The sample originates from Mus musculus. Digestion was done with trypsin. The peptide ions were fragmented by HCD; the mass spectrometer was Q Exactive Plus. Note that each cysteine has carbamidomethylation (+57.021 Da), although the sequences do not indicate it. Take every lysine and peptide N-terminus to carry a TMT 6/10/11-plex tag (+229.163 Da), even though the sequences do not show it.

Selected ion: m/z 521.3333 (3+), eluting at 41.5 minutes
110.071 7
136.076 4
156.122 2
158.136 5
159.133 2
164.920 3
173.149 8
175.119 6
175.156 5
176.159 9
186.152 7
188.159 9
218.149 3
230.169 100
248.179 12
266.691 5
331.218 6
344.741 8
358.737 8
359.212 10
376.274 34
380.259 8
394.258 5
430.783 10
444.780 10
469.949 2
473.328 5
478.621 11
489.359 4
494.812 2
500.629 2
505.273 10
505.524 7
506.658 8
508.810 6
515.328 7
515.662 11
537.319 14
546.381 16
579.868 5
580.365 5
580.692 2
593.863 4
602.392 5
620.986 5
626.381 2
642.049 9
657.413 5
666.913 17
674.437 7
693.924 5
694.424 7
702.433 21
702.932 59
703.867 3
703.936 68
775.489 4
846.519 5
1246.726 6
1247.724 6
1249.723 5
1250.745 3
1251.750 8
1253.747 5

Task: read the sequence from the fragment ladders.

The 3+ precursor ion, m/z 521.3333, has neutral mass 1560.978 Da.

y ladder as read from the C-terminus, with water plus a proton (19.018) as the base:
y1 376.274: +357.256 = K(+229.16)
y2 489.359: +113.085 = L/I
y3 546.381: +57.022 = G
y4 674.437: +128.056 = Q
y5 775.489: +101.052 = T
y6 846.519: +71.030 = A
The last y ion falls 715.47 short of MH+, which corresponds to a gap that fits E + K(+229.16), after taking off the terminal +229.16 (order open)

Combined: [715.47]ATQGLK. These steps give only the mass of each gap. Any L could be I.

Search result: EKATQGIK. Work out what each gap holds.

The gap of 715.47 is [TMT6plex]-EK[TMT6plex], calculated 715.463.
The peptide's calculated mass is 1560.981 Da.

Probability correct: 0.99
Peak assignments: 376.274 y1, 489.359 y2, 546.381 y3, 674.437 y4, 775.489 y5, 846.519 y6, 602.392 y7++, 359.212 b1, 358.737 b2++, 394.258 b3++, 444.780 b4++, 508.810 b5++, 537.319 b6++, 593.863 b7++, 657.413 y4-NH3, 331.218 a1, 515.328 prec-H2O+++, 515.662 prec-NH3+++, 230.169 whole tag